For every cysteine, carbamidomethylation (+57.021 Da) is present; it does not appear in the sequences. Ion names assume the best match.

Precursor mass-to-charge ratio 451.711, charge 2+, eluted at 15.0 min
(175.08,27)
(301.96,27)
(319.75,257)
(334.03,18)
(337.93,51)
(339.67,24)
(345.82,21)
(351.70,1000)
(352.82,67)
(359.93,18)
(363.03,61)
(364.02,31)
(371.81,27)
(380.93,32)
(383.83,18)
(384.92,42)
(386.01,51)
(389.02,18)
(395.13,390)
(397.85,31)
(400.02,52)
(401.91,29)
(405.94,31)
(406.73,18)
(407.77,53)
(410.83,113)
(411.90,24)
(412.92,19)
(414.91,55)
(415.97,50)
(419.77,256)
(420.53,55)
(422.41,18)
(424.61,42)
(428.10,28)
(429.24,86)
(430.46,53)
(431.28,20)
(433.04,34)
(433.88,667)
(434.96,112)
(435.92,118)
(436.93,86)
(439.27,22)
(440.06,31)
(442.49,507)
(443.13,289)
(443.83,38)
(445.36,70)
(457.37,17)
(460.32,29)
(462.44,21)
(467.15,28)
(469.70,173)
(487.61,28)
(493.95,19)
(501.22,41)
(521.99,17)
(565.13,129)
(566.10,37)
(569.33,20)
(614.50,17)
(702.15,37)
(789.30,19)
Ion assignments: 175.08 = y1, 319.75 = b3-18, 337.93 = b3, 351.70 = y5^2+, 395.13 = y6^2+, 435.92 = y3, 442.49 = p-18^2+, 467.15 = b4, 565.13 = y4, 566.10 = y4 M+1, 702.15 = y5
Best candidate: ISHEM(+15.99)NR
P(correct): 0.99
Molecular formula: C35H59N13O13S; Calculated mass: 901.4076 Da; Bonds covered: 5 of 6; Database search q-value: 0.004; Source protein: NADH-quinone oxidoreductase subunit G (nuoG, Q8XCX2); Taxon: Escherichia coli

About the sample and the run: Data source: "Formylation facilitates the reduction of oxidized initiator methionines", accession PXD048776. Species of origin: Escherichia coli. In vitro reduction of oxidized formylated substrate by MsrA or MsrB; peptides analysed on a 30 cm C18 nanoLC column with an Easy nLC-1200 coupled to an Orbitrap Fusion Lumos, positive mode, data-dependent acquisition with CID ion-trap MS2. The digestion used trypsin. Fragmentation used: CID. Fragment tolerance: 0.5 m/z.